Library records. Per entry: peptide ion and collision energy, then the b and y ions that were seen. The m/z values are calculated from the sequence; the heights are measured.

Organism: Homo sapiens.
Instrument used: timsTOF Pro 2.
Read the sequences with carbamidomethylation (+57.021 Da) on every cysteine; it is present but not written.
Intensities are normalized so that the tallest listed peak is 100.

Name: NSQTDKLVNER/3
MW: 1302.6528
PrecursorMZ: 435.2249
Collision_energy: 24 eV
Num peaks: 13
379.730 78 y6^2+
418.204 59 y3
431.188 34 b4
437.243 83 y7^2+
487.767 100 y8^2+
517.273 77 y4
546.215 37 b5
551.796 46 y9^2+
595.312 58 y10^2+
630.357 78 y5
758.452 33 y6
787.394 16 b7
974.527 30 y8

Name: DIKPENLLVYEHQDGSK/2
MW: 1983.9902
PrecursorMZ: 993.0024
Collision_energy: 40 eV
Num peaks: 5
534.252 48 y5
963.417 100 y8
1062.485 39 y9
1175.569 31 y10
1628.792 33 y14

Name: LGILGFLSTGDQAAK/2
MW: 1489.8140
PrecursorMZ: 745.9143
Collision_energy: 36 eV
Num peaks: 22
284.197 48 b3
397.281 30 b4
417.246 27 y4
454.302 27 b5
532.273 6 y5
589.294 17 y6
601.371 78 b6
690.342 59 y7
714.455 36 b7
777.374 100 y8
801.487 31 b8
890.458 85 y9
902.535 31 b9
959.556 38 b10
1037.526 38 y10
1074.583 10 b11
1094.548 53 y11
1202.642 22 b12
1207.632 28 y12
1273.679 22 b13
1344.716 12 b14
1377.737 6 y14

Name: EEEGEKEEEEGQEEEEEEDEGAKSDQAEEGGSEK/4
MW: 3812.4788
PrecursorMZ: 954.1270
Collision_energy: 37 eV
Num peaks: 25
259.092 77 b2
388.135 27 b3
606.273 40 y6
609.736 100 b10^2+
668.305 39 y13^2+
702.276 44 b12^2+
735.316 44 y7
761.337 54 y15^2+
766.797 59 b13^2+
806.353 47 y8
818.850 48 y16^2+
831.318 56 b14^2+
831.337 78 b7
883.372 11 y17^2+
895.840 80 b15^2+
947.893 35 y18^2+
960.379 35 b8
1012.414 72 y19^2+
1024.882 42 b17^2+
1076.935 81 y20^2+
1089.404 55 b18^2+
1089.422 37 b9
1141.457 61 y21^2+
1205.978 36 y22^2+
1218.464 58 b10

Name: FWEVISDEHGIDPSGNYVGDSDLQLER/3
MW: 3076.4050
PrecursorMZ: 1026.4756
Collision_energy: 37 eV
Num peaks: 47
334.155 37 b2
417.246 47 y3
463.198 34 b3
545.304 29 y4
562.266 68 b4
566.286 28 y10^2+
647.817 14 y11^2+
658.388 23 y5
675.350 46 b5
704.839 27 y12^2+
714.825 39 b12^2+
733.350 35 y13^2+
762.382 17 b6
773.415 21 y6
806.868 39 b14^2+
825.392 73 y15^2+
835.378 34 b15^2+
860.447 20 y7
877.409 23 b7
882.905 57 y16^2+
892.400 20 b16^2+
973.931 64 b17^2+
975.474 21 y8
1006.452 31 b8
1023.466 80 b18^2+
1032.496 100 y9
1036.488 30 y19^2+
1051.976 26 b19^2+
1101.009 24 y20^2+
1109.490 18 b20^2+
1131.564 27 y10
1158.522 34 y21^2+
1200.532 17 b10
1202.038 43 y22^2+
1210.519 10 b22^2+
1258.580 40 y23^2+
1267.061 26 b23^2+
1294.627 20 y11
1308.115 55 y24^2+
1313.616 11 b11
1331.091 32 b24^2+
1372.636 21 y25^2+
1387.633 20 b25^2+
1408.670 13 y12
1428.643 10 b12
1452.154 11 b26^2+
1552.724 21 y14

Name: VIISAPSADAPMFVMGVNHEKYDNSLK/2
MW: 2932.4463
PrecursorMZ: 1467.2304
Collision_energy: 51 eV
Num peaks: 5
854.462 57 b9
867.457 94 y7
925.499 49 b10
996.500 89 y8
1247.601 100 y10

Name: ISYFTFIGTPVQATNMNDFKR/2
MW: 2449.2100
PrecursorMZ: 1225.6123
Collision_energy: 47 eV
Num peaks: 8
565.309 49 y4
759.371 34 b6
872.455 78 b7
1030.524 55 b9
1224.579 85 y10
1226.646 100 b11
1420.700 14 y12
1578.769 57 y14

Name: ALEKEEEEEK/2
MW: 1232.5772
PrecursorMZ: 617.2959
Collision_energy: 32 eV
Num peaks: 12
314.171 55 b3
405.198 56 y3
534.241 80 y4
571.309 22 b5
663.283 83 y5
700.351 24 b6
792.326 97 y6
829.394 43 b7
920.421 100 y7
958.436 39 b8
1049.463 64 y8
1087.479 12 b9

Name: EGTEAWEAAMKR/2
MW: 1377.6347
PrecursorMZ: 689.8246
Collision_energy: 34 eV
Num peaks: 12
417.162 41 b4
434.254 22 y3
488.199 85 b5
505.292 67 y4
576.329 61 y5
674.278 64 b6
705.371 100 y6
803.321 50 b7
874.358 32 b8
891.451 46 y7
962.488 44 y8
1091.530 51 y9

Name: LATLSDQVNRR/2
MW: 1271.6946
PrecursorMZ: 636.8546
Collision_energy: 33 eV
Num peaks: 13
331.220 59 y2
445.263 47 y3
486.292 54 b5
544.331 55 y4
601.319 43 b6
672.390 100 y5
787.417 73 y6
828.446 42 b8
874.449 46 y7
987.533 50 y8
1088.581 40 y9
1098.590 28 b10
1159.618 12 y10